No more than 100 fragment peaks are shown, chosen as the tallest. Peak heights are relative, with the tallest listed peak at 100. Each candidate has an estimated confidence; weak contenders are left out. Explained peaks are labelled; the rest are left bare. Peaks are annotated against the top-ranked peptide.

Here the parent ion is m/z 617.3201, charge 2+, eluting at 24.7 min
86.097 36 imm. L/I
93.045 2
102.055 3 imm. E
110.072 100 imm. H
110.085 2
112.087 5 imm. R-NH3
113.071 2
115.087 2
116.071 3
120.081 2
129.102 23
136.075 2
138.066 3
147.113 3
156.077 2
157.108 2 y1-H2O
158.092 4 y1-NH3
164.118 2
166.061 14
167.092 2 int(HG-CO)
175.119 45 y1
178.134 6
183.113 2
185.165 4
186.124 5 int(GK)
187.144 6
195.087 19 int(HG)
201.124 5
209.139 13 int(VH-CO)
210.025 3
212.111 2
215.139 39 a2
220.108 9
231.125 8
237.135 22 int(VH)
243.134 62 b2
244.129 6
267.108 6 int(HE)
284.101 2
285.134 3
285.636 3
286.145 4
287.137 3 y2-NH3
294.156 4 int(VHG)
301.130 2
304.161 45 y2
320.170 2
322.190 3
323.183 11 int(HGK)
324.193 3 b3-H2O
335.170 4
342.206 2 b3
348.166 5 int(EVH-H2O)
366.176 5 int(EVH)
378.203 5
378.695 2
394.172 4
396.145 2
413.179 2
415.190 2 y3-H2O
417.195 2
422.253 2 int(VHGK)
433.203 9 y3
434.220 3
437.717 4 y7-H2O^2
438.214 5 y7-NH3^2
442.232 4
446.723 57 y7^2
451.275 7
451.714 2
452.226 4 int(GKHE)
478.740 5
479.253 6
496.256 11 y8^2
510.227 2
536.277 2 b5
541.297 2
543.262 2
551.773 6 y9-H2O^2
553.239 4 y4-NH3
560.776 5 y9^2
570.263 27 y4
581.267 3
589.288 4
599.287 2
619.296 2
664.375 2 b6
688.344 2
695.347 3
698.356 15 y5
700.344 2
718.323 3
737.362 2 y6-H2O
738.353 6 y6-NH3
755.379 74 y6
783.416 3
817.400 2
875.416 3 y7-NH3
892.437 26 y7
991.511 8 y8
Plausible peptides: {"IEVHGKHEER": 0.99}
Chemical formula: C52H84N18O17 | Error: -0.4 ppm | Intensity explained: 77% | Bond coverage: 9 of 9 | Protein: Alpha-crystallin B chain (Cryab, P23927) | Measured neutral mass: 1232.626 Da | Specificity: one end was not made by the enzyme | Stretches of unproven order: none

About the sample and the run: The material is from Mus musculus. Enzymatic digestion was performed using trypsin. How were the spectra acquired? On LTQ Orbitrap Velos, using HCD.